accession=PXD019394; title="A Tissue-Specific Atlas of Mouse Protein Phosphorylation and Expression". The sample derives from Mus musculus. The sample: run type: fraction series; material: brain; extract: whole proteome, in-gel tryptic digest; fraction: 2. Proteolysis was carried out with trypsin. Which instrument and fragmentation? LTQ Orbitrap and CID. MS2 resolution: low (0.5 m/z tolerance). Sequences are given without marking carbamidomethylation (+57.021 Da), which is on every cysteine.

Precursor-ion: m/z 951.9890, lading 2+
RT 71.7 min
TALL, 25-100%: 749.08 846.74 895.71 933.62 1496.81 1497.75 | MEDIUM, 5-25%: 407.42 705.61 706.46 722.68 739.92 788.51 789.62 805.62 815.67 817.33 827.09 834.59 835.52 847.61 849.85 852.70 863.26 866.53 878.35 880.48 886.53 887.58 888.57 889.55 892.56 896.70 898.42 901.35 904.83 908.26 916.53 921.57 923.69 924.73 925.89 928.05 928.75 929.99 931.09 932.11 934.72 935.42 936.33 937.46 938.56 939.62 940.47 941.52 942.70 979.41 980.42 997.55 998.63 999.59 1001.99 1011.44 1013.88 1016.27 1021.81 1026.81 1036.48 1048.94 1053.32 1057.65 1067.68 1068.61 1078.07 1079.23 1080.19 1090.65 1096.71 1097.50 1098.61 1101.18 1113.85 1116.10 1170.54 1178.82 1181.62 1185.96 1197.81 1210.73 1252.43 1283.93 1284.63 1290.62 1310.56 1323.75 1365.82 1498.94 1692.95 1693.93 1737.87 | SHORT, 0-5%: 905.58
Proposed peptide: LPPVPFAQTFGTN[Deamidated]LEDR
Posterior probability: 75%
Observed mass: 1901.963 Da
Marked peaks:
895.71	y16++
1496.81	y13+
1497.75	y13+ isotope
846.74	y15++
749.08	y13++
933.62	b9-H2O+
1693.93	y15+ isotope
407.42	b4+
1692.95	y15+
1181.62	y10+
886.53	y16-H2O++
934.72	b9-H2O+ isotope
805.62	y7+
935.42	y8-NH3+
936.33	y8-NH3+ isotope
788.51	y7-NH3+
1036.48	y9-NH3+
923.69	a9+